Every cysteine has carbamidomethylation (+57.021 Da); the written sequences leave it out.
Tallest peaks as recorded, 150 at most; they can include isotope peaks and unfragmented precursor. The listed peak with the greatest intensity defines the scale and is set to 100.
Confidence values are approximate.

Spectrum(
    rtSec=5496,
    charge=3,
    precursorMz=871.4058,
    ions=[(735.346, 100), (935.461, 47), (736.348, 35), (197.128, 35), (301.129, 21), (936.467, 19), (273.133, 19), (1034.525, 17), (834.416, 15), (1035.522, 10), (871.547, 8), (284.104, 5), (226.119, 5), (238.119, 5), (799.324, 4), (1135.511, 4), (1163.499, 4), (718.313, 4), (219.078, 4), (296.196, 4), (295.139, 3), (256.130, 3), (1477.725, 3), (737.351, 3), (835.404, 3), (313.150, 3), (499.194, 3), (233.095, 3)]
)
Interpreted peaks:
735.346,y7
935.461,y9
736.348,y7 isotope
197.128,VP internal
301.129,b2
936.467,y9 isotope
273.133,a2
1034.525,y10
834.416,y8
1035.522,y10 isotope
284.104,b2-NH3
226.119,GPA internal
238.119,PAS-H2O internal
799.324,b7-NH3
1135.511,b10
718.313,y7-NH3
219.078,SM internal
256.130,PAS internal
1477.725,y15
737.351,y7 2nd isotope
313.150,GPAS internal
499.194,b4-H2O
Peptide: NWSEVAEYGVGPASMVTVPASSMSR [90%]
Modifications: none; Theoretical neutral mass: 2611.2047 Da; Explained intensity: 94%; Bond coverage: 6 of 24; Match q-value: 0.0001; Observed mass: 2611.196 Da; Order not fixed by the main ion series: N1-W2, S3-V10, G11-M15, P19-R25

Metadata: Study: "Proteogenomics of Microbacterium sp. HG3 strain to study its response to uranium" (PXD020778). Sample species: Microbacterium sp. Sample details: strain: HG3. Digestion was done with trypsin. Spectra were acquired on Q Exactive HF.